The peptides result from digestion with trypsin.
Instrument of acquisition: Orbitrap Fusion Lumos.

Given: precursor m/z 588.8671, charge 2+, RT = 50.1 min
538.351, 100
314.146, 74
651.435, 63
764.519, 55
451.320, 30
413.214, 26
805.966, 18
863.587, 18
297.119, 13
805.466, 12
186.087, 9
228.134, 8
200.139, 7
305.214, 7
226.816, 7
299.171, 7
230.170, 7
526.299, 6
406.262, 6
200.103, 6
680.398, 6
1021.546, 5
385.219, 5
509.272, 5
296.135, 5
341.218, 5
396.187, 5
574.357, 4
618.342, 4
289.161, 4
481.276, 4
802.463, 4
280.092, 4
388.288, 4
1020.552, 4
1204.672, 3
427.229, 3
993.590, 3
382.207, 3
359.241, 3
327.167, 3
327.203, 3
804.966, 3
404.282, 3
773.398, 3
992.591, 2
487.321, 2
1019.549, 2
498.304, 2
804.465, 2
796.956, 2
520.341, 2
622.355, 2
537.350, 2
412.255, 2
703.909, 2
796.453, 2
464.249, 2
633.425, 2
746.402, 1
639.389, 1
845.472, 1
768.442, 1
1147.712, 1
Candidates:
* NAQVLISK(tmtpro) [99%]
Monoisotopic mass: 1175.7199 Da; Mass error: -0.2 ppm; Share of listed intensity explained: 76%; Protein: Porin (Bd0425, Q6MQN6); Taxon: Bdellovibrio bacteriovorus; Order taken from the database: N1-A2
Ions assigned: 186.087 -> b2 | 200.103 -> internal AQ | 200.139 -> internal QV-CO | 228.134 -> internal QV | 296.135 -> b3-H2O | 297.119 -> b3-NH3 | 299.171 -> internal AQV | 305.214 -> cleaved tag | 314.146 -> b3 | 341.218 -> internal QVL | 385.219 -> a4 | 396.187 -> b4-NH3 | 412.255 -> internal AQVL | 413.214 -> b4 | 451.320 -> y1 | 487.321 -> y6-H2O^2+ | 498.304 -> a5 | 509.272 -> b5-NH3 | 520.341 -> y2-H2O | 526.299 -> b5 | 538.351 -> y2 | 622.355 -> b6-NH3 | 633.425 -> y3-H2O | 651.435 -> y3 | 764.519 -> y4 | 863.587 -> y5